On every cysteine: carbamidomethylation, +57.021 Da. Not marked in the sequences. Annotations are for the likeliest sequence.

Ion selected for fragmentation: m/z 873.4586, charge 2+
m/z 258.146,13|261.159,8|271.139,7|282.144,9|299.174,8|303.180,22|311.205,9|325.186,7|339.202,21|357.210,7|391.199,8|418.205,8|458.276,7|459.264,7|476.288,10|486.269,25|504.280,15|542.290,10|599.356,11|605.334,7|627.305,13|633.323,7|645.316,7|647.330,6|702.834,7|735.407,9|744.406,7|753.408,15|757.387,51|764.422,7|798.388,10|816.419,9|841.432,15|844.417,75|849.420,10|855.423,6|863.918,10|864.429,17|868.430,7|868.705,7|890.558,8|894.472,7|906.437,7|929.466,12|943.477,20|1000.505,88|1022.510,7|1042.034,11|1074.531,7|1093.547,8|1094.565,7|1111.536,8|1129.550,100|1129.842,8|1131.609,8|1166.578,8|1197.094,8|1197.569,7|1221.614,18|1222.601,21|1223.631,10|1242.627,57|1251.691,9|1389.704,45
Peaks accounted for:
303.180: y3+ +AGR
418.205: y4+ +D
757.387: y7+ +PEL
844.417: y8+ +S
943.477: y9+ +V
1000.505: y10+ +G
1129.550: y11+ +E
1242.627: y12+ +I
1389.704: y13+ +F
258.146: b3+ +LGS
357.210: b4+ +V
504.280: b5+ +F
1111.536: y11-H2O+
339.202: b4-H2O+
486.269: b5-H2O+
599.356: b6-H2O+
476.288: a5+
261.159: int FI
391.199: int GSVF
Peptide candidates:
1. LGSVFIEGVSPELDAGR	99%
Modified residues: none; Elemental formula: C77H124N20O26; Monoisotopic mass: 1744.8996 Da; Mass error: +1.8 ppm; Bond coverage: 10 of 16; Organism: Myxococcus xanthus

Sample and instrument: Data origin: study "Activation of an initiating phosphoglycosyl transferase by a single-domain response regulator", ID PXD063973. The sample analysed here came from Myxococcus xanthus DK 1622. Experimental condition: strain: DK1622 background; material: cells. The sample was digested using trypsin. Tandem mass spectra were obtained on Orbitrap Exploris 480 by means of HCD fragmentation.